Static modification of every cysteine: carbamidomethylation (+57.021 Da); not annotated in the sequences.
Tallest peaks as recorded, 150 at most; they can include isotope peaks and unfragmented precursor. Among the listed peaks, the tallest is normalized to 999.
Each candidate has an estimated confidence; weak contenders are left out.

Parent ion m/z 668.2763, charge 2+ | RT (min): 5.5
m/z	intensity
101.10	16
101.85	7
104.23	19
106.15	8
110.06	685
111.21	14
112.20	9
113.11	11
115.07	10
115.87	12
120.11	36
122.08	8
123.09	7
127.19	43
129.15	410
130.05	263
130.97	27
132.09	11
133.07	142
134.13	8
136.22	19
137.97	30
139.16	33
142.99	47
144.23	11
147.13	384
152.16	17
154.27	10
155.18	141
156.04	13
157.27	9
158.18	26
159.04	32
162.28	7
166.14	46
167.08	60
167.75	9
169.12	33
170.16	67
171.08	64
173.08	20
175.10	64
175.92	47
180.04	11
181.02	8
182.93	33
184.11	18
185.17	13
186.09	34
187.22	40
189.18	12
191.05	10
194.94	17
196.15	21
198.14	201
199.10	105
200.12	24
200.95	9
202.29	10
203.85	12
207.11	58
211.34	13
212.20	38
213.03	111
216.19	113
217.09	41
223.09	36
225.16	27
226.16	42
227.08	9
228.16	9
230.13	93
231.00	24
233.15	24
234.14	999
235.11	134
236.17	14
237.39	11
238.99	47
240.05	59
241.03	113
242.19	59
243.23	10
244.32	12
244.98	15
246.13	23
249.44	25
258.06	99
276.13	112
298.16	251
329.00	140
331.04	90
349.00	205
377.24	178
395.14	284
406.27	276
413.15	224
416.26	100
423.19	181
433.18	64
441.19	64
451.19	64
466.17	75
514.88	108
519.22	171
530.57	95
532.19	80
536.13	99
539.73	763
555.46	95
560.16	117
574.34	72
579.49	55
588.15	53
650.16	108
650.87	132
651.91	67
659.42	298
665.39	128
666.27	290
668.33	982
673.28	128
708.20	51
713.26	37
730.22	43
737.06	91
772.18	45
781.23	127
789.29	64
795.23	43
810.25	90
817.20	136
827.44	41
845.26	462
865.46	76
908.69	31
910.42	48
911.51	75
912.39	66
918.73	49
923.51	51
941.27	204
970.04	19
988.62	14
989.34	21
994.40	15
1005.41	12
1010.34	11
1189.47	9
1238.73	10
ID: CPHCDFLGDSK
Confidence in the match: confident
Not ruled out: none
Formula: C55H82N16O19S2
Monoisotopic mass: 1334.5384 Da
Intensity explained: 44%
Cleavages seen: 9 of 10
Order not shown by the fragments: C1-P2
Assignments:
mz,ion
110.06,immonium H
120.11,immonium F
129.15,y1-H2O
133.07,a1
147.13,y1
230.13,a2
234.14,y2
240.05,b2-H2O
241.03,b2-NH3
258.06,b2
331.04,y3-H2O
349.00,y3
377.24,b3-H2O
395.14,b3
406.27,y4
519.22,y5
539.73,y9++
659.42,precursor-H2O++
666.27,y6
781.23,y7
817.20,b6
941.27,y8

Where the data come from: Cleaved with trypsin. Instrument for these spectra: Orbitrap Fusion Lumos. Fragments were measured at unit resolution, so match them within 0.5 m/z.